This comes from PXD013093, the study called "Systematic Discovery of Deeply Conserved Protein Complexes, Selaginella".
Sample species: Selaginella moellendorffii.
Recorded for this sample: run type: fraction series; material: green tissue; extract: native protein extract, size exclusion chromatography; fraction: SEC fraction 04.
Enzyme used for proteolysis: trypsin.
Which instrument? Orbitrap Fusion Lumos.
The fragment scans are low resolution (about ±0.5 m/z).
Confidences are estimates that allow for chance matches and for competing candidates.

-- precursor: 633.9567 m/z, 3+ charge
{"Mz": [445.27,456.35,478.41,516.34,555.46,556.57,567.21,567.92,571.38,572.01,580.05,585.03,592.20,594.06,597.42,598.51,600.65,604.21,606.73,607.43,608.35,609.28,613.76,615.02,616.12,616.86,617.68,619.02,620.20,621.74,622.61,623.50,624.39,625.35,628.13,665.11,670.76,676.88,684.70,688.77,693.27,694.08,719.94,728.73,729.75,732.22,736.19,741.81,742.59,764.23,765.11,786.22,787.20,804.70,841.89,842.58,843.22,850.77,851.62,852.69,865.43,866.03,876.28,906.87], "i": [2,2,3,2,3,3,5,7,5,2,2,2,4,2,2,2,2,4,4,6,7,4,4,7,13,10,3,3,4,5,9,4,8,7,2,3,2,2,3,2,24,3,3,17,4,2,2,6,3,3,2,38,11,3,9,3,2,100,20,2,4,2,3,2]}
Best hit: AEEDAENGEAEASKPQPK (0.99)
Chemical formula: C77H122N22O34; Theoretical neutral mass: 1898.8494 Da; Error: -0.6 ppm; Cleavages seen: 4 of 17; Observed mass: 1898.848 Da; Stretches of unproven order: A1-E2, E6-K18
Ions assigned: [(445.27, "b4"), (516.34, "b5"), (693.27, "y13^2"), (728.73, "y14^2"), (786.22, "y15^2"), (850.77, "y16^2")]